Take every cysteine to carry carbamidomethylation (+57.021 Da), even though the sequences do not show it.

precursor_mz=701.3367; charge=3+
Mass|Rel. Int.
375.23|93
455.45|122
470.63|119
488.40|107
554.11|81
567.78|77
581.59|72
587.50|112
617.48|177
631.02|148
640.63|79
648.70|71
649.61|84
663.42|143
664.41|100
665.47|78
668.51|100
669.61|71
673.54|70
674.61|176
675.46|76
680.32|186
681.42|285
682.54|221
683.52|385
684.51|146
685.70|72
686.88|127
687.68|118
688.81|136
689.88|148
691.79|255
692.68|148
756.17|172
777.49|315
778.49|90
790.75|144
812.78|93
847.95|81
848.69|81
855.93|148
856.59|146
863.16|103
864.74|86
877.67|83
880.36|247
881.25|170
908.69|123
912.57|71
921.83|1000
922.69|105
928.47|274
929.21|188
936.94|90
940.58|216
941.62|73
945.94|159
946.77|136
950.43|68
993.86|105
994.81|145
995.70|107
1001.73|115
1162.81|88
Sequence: LM[Oxidation]MSLLKDDVYCELAER - tentative; else LMM[Oxidation]SLLKDDVYCELAER - tentative
Measured neutral mass: 2100.988 Da
Interpreted peaks (top candidate): 921.83 y15++, 777.49 y6+, 940.58 y7+, 617.48 y5+, 756.17 y12++, 663.42 b11++, 488.40 y4+, 375.23 y3+, 812.78 y13++, 778.49 y6+ isotope, 1162.81 b10+, 864.74 b14++, 941.62 y7+ isotope, 912.57 y15-H2O++

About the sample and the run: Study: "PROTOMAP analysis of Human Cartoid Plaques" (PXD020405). The origin of the sample is Homo sapiens. Experimental condition: material: carotid atherosclerotic plaque tissue; clinical group: carotid atherosclerosis; method: SDS-PAGE in-gel tryptic digest, label-free LC-MS/MS; fraction: gel band 9. The digest was prepared with trypsin. MS2 fragmentation method: CID. MS2 resolution: low (0.5 m/z tolerance).